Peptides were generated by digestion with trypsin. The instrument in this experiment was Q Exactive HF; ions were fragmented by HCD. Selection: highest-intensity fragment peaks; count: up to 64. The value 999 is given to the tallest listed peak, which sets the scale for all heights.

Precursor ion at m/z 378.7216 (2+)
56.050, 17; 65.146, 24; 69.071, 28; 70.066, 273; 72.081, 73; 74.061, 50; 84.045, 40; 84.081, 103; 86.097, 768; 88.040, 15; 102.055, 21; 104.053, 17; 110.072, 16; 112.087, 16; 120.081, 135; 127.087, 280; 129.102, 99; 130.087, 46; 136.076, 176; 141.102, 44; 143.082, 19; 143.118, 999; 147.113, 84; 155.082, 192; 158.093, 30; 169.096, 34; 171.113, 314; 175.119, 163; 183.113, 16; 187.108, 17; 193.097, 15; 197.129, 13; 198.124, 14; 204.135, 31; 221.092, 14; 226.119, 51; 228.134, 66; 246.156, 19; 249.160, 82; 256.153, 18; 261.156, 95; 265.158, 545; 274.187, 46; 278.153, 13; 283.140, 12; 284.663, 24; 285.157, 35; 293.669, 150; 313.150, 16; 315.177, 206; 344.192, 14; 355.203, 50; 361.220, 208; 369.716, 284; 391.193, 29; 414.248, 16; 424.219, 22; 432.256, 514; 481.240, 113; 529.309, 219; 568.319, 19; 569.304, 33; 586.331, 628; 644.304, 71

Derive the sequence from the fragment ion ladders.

In neutral form, the 2+ precursor at m/z 378.7216 has a mass of 755.429 Da.

y series | from C-terminus | start H2O + H+ (19.018):
y1 175.119: +156.101 = R
y2 274.187: +99.068 = V
y3 361.220: +87.033 = S
y4 432.256: +71.036 = A
y5 529.309: +97.053 = P
y6 586.331: +57.022 = G
How far from the last y ion to MH+? 170.10 = a gap (could be A + V, or G + L/I, in either order)

b ladder, starting at 1.007 for a proton, read from the N-terminus:
b2 171.113: +170.106 = a gap (could be A + V, or G + L/I, in either order)
b3 228.134: +57.021 = G

Putting the steps together: <170.106>GPASVR. This is not a full sequence.

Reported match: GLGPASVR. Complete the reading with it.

The gap of 170.106 is GL, calculated 170.106.
Peptide mass: 755.429 Da (calculated).

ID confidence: firm, 99%
What each peak is: 175.119 y1, 274.187 y2, 361.220 y3, 432.256 y4, 529.309 y5, 265.158 y5++, 586.331 y6, 293.669 y6++, 171.113 b2, 228.134 b3, 158.093 y1-NH3, 344.192 y3-NH3, 414.248 y4-H2O, 256.153 y5-H2O++, 568.319 y6-H2O, 569.304 y6-NH3, 284.663 y6-H2O++, 285.157 y6-NH3++, 143.118 a2, 369.716 precursor-H2O++, 127.087 internal GP-CO, 141.102 internal PA-CO, 155.082 internal GP, 169.096 internal PA, 187.108 internal SV, 226.119 internal GPA, 313.150 internal GPAS, 70.066 imm P, 72.081 imm V, 86.097 imm L/I, 112.087 imm R-NH3